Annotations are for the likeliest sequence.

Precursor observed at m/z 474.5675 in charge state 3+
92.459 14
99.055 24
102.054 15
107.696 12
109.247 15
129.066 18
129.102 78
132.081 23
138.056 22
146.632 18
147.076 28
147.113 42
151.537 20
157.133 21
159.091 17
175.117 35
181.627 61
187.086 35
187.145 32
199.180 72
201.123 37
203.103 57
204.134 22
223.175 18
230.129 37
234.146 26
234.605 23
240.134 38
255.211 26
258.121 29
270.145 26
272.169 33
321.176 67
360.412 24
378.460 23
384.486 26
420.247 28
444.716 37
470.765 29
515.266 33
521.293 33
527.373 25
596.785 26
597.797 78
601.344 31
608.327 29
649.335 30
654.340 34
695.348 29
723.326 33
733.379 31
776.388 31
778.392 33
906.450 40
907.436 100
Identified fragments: 147.113 -> y1; 234.146 -> y2; 321.176 -> y3; 420.247 -> y4; 521.293 -> y5; 608.327 -> y6; 695.348 -> y7; 907.436 -> y9; 258.121 -> b2; 515.266 -> b4; 129.102 -> y1-H2O; 230.129 -> a2; 102.054 -> immonium E; 159.091 -> immonium W
Best match: AWKEPDSSTVSSK
Estimated probability: 99%
Precursor mass error: -1.9 ppm
Share of listed intensity explained: 31%
Precursor neutral mass: 1420.681 Da
Order not fixed by the main ion series: A1-W2, K3-E4, P5-D6

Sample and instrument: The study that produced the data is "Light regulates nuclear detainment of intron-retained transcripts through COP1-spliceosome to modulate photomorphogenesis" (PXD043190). Sample from Arabidopsis thaliana. Proteins were digested with trypsin. The instrument in this experiment was Orbitrap Fusion; ions were fragmented by HCD.